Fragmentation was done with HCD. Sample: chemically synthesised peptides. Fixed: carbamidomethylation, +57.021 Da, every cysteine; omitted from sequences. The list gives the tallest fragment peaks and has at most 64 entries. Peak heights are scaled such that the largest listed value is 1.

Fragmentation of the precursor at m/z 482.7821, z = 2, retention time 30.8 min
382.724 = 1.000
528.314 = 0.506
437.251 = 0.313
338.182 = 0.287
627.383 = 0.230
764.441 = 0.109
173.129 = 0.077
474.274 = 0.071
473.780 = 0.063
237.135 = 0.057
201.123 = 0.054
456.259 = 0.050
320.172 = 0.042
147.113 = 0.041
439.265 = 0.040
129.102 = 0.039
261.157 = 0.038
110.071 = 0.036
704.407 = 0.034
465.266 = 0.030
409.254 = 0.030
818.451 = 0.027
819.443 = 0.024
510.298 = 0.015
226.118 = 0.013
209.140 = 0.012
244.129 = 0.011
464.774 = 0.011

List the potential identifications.
* SLHVPGLNK (99%)

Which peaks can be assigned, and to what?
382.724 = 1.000 [y7++]
528.314 = 0.506 [y5+]
437.251 = 0.313 [b4+]
338.182 = 0.287 [b3+]
627.383 = 0.230 [y6+]
764.441 = 0.109 [y7+]
173.129 = 0.077 [a2+]
474.274 = 0.071 [prec-NH3++]
473.780 = 0.063 [prec-H2O++]
237.135 = 0.057 [internal-HV]
201.123 = 0.054 [b2+]
456.259 = 0.050 [unknown]
320.172 = 0.042 [b3-H2O+]
147.113 = 0.041 [y1+]
439.265 = 0.040 [y8++]
129.102 = 0.039 [y1-H2O+]
261.157 = 0.038 [y2+]
110.071 = 0.036 [immonium H]
704.407 = 0.034 [b7+]
465.266 = 0.030 [unknown]
409.254 = 0.030 [a4+]
818.451 = 0.027 [b8+]
819.443 = 0.024 [unknown]
510.298 = 0.015 [unknown]
226.118 = 0.013 [unknown]
209.140 = 0.012 [internal-HV-CO]
244.129 = 0.011 [y2-NH3+]
464.774 = 0.011 [unknown]

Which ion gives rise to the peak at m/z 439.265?
m/z 439.265 = y8++; the last 8 residues (LHVPGLNK), charge 2+.

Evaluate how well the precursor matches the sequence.
The mass error is -0.5 ppm, as the calculated m/z is 482.7824.

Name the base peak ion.
You are looking at y7++ at m/z 382.724, which corresponds to the last 7 residues (HVPGLNK), charge 2+.

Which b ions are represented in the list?
b2, b3, b4, b7 and b8.